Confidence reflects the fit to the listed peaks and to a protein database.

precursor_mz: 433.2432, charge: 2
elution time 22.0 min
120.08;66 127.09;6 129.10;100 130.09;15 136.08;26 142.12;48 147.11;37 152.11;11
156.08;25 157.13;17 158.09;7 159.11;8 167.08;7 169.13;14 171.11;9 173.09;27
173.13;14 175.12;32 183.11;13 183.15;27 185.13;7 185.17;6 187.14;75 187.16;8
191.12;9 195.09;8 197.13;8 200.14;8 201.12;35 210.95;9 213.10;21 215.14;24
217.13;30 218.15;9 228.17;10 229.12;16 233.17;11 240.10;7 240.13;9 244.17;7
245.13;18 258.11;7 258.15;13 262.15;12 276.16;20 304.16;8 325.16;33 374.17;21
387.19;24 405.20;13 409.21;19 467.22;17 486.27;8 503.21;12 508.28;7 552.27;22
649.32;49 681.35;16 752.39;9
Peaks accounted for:
ion	m/z
y(1)	175.12
y(2)	304.16
y(3)	467.22
y(5)	681.35
y(6)	752.39
b(2)	185.13
y(1)-NH3	158.09
a(2)	157.13
Y immonium	136.08
Putative peptide: LATIYER
Estimated probability: 0.75
Alternative assignments: n/a

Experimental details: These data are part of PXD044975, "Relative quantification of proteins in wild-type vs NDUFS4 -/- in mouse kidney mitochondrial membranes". The sample comes from Mus musculus. Recorded for this sample: material: kidney mitochondrial membranes; genotype: wild type; health: healthy; time: age 4-5 weeks. The peptides come from proteins digested with trypsin. Spectra from Q Exactive HF, fragmentation method HCD.